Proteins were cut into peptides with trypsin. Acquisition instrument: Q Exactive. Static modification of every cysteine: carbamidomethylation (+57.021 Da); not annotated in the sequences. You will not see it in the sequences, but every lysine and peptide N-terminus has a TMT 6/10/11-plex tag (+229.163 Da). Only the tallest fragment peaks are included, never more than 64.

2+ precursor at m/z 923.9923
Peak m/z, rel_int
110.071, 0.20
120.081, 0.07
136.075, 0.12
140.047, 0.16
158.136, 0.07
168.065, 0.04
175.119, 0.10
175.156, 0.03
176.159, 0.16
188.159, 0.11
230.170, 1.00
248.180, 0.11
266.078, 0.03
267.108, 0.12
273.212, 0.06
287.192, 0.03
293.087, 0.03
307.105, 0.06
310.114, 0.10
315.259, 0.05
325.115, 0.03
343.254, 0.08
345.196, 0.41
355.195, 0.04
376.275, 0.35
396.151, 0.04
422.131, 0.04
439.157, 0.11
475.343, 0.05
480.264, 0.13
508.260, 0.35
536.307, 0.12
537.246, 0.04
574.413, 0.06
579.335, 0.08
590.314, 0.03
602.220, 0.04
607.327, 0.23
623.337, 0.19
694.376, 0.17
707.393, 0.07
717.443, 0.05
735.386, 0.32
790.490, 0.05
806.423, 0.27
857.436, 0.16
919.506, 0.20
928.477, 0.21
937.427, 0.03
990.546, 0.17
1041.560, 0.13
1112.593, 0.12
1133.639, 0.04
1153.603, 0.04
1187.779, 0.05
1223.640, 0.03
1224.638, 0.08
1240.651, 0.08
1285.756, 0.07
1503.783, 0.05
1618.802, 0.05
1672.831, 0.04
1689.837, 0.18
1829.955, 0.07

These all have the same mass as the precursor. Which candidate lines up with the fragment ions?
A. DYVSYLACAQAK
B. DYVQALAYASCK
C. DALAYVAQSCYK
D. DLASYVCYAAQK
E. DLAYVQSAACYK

Answer: B
b and y ions with a match: 10 for A, 18 for B, 2 for C, 2 for D and 4 for E.

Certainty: 0.99
Fragment matches: 230.17 whole tag, 345.20 b1, 508.26 b2, 376.28 y1, 735.39 b4, 806.42 b5, 607.33 b3, 928.48 y6, 919.51 b6, 623.34 y3, 694.38 y4, 990.55 b7, 857.44 y5, 480.26 a2, 1041.56 y7, 536.31 y2, 136.08 immonium Y, 1112.59 y8, 579.34 a3, 1224.64 b9, 1240.65 y9, 707.39 a4, 1153.60 b8